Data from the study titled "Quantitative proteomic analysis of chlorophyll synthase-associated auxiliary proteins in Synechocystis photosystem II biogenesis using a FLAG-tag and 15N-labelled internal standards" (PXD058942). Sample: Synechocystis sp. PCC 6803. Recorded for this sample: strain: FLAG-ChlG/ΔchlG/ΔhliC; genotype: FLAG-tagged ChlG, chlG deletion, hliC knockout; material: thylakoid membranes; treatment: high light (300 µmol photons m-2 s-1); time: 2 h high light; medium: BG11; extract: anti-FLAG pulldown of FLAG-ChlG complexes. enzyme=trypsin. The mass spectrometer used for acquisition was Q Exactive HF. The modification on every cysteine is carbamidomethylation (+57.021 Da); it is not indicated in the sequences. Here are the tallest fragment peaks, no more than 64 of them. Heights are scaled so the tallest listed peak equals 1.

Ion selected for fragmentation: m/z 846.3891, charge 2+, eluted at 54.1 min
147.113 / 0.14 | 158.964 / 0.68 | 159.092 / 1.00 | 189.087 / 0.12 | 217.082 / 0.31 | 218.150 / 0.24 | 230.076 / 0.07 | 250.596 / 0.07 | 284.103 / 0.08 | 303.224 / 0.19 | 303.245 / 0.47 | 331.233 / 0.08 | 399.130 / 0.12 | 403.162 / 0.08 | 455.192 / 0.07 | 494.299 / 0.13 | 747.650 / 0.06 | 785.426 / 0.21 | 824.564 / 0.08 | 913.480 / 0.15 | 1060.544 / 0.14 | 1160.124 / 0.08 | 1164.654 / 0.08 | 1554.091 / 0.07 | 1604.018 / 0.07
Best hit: SEWNDFQYQYIAK
Assignment confidence: 99%
Mods: none | Calculated monoisotopic mass: 1690.7627 Da | Bonds covered: 9 of 12 | Source protein: NAD(P)H-quinone oxidoreductase subunit H (ndhH, P27724) | Protein positions: 302-314 | Measured neutral mass: 1690.764 Da | Order not shown by the fragments: S1-E2, N4-D5, Y8-Q9
Labelled peaks: 147.113 y1, 218.150 y2, 331.233 y3, 494.299 y4, 785.426 y6, 913.480 y7, 1060.544 y8, 217.082 b2, 403.162 b3, 189.087 a2, 230.076 internal ND, 455.192 internal YQY, 159.092 imm W